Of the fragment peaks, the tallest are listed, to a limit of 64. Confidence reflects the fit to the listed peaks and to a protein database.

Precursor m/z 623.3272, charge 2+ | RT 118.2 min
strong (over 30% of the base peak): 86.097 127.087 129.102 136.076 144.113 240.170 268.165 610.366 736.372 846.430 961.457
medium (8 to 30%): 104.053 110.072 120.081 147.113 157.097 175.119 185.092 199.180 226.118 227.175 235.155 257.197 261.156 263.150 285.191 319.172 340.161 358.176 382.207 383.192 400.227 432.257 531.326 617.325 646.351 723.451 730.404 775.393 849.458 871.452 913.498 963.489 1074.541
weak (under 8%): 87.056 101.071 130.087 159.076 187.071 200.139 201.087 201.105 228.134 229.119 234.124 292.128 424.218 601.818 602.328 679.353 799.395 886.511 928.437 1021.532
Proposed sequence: [+43.0058]-KLDAEDVIGSR, high
Calculated mass: 1244.6361 Da
Precursor mass error: +3.0 ppm
Share of listed intensity explained: 38%
Backbone bonds with an ion: 9 of 10
Protein's organism: Homo sapiens
Order not shown by the fragments: G9-S10
Matched peaks: 961.457 y9; 86.097 immonium L/I; 268.165 b2-NH3; 144.113 a1; 846.430 y8; 775.393 y7; 383.192 b3-NH3; 319.172 y3; 646.351 y6; 257.197 a2; 175.119 y1; 432.257 y4; 531.326 y5; 285.191 b2; 1074.541 y10; 382.207 b3-H2O

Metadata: The analysed material came from Homo sapiens. The sample: strain: LoVo. The digest was prepared with trypsin. Fragmentation used: HCD.